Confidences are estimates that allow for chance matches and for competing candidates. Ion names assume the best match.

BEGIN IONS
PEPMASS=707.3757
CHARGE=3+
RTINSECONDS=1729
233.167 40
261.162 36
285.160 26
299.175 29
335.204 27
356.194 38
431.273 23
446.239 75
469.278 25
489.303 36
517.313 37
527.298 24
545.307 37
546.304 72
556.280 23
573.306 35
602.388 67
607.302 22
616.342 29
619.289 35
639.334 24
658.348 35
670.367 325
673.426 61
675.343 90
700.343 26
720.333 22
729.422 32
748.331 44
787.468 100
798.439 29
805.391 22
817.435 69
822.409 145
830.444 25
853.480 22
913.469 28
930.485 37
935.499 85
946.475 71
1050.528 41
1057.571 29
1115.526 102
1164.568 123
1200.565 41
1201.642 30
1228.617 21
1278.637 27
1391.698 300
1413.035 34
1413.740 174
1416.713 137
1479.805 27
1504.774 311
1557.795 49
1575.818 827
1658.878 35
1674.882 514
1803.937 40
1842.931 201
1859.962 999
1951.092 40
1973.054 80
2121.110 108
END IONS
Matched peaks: 431.27 -> y(3) +KQR, 546.30 -> y(4) +D, 675.34 -> y(5) +E, 822.41 -> y(6) +F, 935.50 -> y(7) +I, 1050.53 -> y(8) +D, 1164.57 -> y(9) +N, 639.33 -> y(10)++ +L, 1391.70 -> y(11) +N, 1504.77 -> y(12) +I, 1575.82 -> y(13) +A, 1674.88 -> y(14) +V, 1859.96 -> y(16) +GQ, 930.49 -> y(16)++, 1973.05 -> y(17) +L, 261.16 -> b(2) +FL, 446.24 -> b(4) +GQ, 545.31 -> b(5) +V, 616.34 -> b(6) +A, 729.42 -> b(7) +I, 805.39 -> y(6)-NH3, 1842.93 -> y(16)-NH3, 527.30 -> b(5)-H2O, 1557.80 -> b(14)-NH3, 233.17 -> a(2), 517.31 -> a(5), 356.19 -> internal GQVA
Sequences that fit:
#1 FLGQVAINLNDIFEDKQR (0.99)
Molecular formula: C95H150N26O29
Error: -0.4 ppm
Intensity explained: 68%
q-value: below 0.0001
Species: Mus musculus
Neutral mass: 2119.105 Da
Stretches of unproven order: G3-Q4, K16-R18

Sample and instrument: Sample source (organism): Mus musculus. Protein cleavage by trypsin. Run on timsTOF Pro.